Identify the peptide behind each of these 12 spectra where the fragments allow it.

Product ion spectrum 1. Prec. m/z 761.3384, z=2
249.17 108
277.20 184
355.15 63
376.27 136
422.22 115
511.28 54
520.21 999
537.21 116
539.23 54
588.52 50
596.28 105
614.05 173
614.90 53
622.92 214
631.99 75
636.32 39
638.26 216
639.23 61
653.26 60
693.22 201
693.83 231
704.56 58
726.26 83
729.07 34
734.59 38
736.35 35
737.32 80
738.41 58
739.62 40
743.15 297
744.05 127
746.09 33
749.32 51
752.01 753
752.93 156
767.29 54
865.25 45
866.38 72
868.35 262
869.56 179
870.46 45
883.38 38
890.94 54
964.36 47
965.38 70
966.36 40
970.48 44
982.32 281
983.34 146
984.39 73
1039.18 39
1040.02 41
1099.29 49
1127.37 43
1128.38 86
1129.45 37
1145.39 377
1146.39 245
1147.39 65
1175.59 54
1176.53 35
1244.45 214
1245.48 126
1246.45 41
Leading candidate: no reliable match

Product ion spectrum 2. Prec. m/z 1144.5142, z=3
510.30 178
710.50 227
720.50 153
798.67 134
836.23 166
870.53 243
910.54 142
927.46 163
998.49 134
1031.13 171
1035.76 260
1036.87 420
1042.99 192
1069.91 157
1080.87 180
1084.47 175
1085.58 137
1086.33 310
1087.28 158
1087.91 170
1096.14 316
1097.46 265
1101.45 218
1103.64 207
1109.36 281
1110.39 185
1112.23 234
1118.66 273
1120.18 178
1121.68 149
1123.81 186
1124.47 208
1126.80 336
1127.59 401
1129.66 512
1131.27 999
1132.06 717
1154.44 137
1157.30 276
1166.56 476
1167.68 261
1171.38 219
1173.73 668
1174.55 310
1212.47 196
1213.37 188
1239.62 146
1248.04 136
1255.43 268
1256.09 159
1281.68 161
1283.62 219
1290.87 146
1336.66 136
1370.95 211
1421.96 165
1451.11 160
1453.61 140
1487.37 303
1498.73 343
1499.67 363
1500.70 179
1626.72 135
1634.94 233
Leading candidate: none found

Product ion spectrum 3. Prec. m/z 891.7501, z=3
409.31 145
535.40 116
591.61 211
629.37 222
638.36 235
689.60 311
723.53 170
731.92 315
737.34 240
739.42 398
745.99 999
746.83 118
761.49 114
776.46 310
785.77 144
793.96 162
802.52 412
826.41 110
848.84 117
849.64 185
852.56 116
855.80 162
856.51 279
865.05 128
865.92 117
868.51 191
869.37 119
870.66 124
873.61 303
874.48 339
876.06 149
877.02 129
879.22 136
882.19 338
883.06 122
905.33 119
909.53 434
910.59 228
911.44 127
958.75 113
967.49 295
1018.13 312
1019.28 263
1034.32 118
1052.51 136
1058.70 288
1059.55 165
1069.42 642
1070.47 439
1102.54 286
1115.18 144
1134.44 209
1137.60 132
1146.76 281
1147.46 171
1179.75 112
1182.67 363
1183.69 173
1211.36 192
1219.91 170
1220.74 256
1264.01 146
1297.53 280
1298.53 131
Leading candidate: not identified

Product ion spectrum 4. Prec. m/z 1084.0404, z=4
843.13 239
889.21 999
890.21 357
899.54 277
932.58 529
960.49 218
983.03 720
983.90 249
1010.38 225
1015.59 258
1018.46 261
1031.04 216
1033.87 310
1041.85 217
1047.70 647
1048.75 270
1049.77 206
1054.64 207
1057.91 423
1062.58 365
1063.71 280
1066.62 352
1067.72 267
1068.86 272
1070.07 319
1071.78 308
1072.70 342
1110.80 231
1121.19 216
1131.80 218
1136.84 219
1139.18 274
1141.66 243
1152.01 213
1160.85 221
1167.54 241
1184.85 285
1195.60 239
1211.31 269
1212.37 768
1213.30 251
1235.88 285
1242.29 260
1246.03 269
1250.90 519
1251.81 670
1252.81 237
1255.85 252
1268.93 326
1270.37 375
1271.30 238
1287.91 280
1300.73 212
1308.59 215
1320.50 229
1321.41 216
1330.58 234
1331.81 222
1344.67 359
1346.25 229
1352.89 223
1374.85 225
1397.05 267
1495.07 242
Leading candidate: no reliable match

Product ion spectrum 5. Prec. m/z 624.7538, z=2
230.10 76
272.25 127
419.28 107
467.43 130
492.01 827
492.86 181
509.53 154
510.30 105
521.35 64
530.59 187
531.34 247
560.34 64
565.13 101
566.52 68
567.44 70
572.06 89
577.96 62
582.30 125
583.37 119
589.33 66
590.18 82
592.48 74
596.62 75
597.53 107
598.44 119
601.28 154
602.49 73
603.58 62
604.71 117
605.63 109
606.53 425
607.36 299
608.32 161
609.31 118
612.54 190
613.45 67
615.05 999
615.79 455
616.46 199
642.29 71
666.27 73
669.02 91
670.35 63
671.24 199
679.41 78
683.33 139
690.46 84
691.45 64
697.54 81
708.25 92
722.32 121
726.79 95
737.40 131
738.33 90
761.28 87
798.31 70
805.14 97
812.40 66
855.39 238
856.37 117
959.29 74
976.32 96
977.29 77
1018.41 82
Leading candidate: no reliable match

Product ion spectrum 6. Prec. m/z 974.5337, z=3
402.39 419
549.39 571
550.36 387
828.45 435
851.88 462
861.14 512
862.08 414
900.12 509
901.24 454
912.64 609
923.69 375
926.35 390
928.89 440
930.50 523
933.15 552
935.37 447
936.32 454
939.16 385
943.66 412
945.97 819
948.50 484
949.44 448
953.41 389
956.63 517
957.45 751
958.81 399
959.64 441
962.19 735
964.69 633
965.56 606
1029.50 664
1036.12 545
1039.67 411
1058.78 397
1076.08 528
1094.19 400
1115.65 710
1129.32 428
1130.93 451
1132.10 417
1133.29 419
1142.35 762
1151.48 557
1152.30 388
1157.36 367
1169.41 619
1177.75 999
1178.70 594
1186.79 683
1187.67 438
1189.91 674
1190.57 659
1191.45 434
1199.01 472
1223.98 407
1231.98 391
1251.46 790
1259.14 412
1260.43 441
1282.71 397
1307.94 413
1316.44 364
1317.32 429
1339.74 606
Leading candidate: no peptide assigned

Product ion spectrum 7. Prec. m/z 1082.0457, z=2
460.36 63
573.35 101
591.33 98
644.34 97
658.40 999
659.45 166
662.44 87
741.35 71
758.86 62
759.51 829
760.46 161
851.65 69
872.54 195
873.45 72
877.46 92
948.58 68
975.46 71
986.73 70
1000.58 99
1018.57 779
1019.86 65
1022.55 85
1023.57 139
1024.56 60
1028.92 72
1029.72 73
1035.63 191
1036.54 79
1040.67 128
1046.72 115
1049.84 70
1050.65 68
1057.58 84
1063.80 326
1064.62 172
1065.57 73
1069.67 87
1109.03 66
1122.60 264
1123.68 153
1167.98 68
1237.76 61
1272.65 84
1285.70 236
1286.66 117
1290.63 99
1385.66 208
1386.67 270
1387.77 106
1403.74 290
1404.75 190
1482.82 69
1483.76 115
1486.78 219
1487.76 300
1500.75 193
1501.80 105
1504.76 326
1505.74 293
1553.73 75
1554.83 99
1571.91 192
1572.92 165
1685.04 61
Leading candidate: no reliable match

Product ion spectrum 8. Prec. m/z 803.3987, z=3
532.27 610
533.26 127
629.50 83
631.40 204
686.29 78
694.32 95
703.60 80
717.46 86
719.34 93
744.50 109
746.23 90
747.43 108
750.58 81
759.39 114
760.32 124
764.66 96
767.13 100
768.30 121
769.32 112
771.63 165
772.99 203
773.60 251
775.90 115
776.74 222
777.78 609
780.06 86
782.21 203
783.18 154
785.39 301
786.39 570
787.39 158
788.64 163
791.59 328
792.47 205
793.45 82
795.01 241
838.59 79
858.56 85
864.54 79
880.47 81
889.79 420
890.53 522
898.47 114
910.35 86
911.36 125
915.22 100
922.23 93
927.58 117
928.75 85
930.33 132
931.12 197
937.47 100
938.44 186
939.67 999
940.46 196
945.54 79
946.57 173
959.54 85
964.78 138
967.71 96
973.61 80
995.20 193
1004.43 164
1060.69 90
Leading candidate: unassigned

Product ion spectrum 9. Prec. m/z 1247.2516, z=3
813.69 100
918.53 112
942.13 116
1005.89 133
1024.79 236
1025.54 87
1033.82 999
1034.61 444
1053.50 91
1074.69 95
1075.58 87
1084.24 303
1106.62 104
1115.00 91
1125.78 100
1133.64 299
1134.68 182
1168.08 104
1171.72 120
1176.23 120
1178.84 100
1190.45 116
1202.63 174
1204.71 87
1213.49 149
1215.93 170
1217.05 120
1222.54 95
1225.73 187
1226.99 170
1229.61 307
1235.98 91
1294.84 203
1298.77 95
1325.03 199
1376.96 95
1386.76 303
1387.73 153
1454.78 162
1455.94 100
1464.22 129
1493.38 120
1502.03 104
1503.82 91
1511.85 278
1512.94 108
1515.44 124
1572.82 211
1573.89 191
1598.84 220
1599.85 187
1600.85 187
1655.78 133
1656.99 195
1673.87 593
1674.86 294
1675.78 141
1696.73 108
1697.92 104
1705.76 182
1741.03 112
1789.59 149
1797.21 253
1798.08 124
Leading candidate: unknown

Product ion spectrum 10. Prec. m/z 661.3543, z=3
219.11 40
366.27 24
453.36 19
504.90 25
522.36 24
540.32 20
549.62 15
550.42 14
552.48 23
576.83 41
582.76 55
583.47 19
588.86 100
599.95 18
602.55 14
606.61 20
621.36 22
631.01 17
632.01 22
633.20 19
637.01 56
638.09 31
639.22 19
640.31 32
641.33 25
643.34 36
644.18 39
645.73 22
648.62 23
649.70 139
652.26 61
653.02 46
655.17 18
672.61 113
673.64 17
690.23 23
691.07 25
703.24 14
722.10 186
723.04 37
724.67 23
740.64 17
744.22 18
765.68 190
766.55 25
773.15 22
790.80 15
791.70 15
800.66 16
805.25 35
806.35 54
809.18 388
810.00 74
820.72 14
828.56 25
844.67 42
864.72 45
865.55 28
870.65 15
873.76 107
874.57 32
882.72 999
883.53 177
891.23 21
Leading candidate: no reliable match

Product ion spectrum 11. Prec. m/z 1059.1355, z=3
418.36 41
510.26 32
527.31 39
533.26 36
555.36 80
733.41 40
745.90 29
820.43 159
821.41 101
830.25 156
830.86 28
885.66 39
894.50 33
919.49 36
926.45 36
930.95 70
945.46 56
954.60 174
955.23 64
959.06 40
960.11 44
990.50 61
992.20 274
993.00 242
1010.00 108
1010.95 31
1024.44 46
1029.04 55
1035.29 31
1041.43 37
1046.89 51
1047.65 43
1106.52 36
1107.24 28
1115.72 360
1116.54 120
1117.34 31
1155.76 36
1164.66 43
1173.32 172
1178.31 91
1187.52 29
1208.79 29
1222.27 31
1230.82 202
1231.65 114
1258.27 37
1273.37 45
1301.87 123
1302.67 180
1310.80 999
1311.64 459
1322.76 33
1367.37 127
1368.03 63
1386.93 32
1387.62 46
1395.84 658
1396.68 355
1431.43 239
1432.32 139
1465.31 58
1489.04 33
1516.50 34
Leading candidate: no reliable match

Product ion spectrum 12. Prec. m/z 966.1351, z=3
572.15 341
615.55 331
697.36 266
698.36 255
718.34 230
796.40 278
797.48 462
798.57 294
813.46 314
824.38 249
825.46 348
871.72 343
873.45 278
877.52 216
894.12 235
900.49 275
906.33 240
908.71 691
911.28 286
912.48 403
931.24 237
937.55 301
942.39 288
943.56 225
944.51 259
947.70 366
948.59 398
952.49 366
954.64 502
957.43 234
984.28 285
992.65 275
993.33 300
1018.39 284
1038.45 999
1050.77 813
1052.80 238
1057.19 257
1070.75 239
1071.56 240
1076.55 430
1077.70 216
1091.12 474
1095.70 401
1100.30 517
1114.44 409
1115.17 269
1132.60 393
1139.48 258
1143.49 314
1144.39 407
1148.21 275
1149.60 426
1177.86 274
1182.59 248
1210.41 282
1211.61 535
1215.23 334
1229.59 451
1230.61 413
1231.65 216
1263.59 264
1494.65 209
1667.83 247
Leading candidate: no reliable match

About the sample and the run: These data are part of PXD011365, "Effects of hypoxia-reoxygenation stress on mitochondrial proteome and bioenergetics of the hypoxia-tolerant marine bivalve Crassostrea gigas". Sample from Magallana gigas. The protease used was trypsin. MS2 resolution: low (0.5 m/z tolerance).